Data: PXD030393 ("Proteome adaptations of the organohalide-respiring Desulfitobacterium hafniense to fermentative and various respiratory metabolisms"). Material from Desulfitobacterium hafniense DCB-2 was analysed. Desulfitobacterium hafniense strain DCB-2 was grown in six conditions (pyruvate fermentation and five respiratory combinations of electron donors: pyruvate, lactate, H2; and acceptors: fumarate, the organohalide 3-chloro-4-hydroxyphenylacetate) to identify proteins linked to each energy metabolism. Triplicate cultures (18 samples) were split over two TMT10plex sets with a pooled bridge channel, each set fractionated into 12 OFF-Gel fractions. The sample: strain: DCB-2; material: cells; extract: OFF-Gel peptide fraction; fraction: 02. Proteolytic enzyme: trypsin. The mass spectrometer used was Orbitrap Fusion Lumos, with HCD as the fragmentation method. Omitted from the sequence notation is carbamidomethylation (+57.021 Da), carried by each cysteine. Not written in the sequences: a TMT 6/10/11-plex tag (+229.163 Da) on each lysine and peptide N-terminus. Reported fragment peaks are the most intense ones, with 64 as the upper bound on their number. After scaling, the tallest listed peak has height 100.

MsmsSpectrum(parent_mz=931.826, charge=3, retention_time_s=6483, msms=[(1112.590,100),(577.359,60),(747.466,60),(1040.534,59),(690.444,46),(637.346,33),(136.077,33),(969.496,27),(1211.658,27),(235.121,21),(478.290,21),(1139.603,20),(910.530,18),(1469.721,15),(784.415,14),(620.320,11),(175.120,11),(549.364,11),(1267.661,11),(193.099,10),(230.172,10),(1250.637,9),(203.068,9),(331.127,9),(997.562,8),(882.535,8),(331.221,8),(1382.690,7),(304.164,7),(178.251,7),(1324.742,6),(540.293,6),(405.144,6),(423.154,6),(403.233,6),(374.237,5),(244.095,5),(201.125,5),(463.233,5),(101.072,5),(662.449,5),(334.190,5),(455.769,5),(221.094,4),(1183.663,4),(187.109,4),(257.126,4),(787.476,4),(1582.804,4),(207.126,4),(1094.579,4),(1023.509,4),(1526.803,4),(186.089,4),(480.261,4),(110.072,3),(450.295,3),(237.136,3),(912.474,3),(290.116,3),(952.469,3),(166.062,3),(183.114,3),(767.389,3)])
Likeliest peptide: TFVIGYSDVISDQVAGQFPHVER (firm)
Modifications: only the fixed ones
Molecular formula: C124[13C]4H194N31[15N]O38
Backbone bonds with an ion: 22 of 22
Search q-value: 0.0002
Residues the ladder does not order: none
Peak assignments: 101.072 Imm-Q; 110.072 Imm-H; 136.077 Imm-Y; 175.120 y1+; 183.114 internal IS-H2O; 186.089 internal GQ; 193.099 internal GY-CO; 201.125 internal IS; 203.068 internal SD; 207.126 internal PH-CO; 221.094 internal GY; 230.172 cleaved tag; 235.121 internal PH; 237.136 internal HV; 244.095 internal DQ; 257.126 internal AGQ; 304.164 y2+; 331.127 internal SDQ; 331.221 b1+; 334.190 internal PHV; 403.233 y3+; 423.154 internal GYSD; 450.295 a2+; 463.233 internal PHVE; 478.290 b2+; 540.293 y4+; 549.364 a3+; 577.359 b3+; 620.320 y5-NH3+; 637.346 y5+; 662.449 a4+; 690.444 b4+; 747.466 b5+; 767.389 y6-NH3+; 784.415 y6+; 882.535 a6+; 910.530 b6+; 912.474 y7+; 952.469 y8-NH3+; 969.496 y8+; 997.562 b7+; 1023.509 y9-NH3+; 1040.534 y9+; 1094.579 b8-H2O+; 1112.590 b8+; 1139.603 y10+; 1183.663 a9+; 1211.658 b9+; 1250.637 y11-NH3+; 1267.661 y11+; 1324.742 b10+; 1382.690 y12+; 1469.721 y13+; 1526.803 b12+; 1582.804 y14+